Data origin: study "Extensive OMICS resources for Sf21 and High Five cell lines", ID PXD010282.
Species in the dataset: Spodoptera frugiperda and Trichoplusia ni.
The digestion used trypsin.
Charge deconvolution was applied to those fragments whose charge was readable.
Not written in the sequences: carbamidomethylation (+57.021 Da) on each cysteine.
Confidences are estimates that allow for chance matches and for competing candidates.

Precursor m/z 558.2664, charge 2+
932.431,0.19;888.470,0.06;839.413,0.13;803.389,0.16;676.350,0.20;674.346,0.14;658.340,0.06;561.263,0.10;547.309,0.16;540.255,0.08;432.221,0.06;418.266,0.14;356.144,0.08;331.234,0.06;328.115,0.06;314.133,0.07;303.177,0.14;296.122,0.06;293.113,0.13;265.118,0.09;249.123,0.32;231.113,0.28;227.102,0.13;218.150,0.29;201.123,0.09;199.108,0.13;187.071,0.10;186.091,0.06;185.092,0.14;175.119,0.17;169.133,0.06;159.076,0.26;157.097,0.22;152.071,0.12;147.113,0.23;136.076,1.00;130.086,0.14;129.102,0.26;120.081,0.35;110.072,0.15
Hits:
1. EFYEESLAK (99%)
PTMs: none
Chemical formula: C51H74N10O18
Monoisotopic mass: 1114.5183 Da
Bond coverage: 7 of 8
Marked peaks: 120.081 (immonium F); 129.102 (y1-H2O); 130.086 (y1-NH3); 136.076 (immonium Y); 147.113 (y1); 201.123 (y2-NH3); 218.150 (y2); 249.123 (a2); 265.118 (internal YE-CO); 293.113 (internal YE); 331.234 (y3); 418.266 (y4); 547.309 (y5); 658.340 (y6-H2O); 676.350 (y6); 839.413 (y7)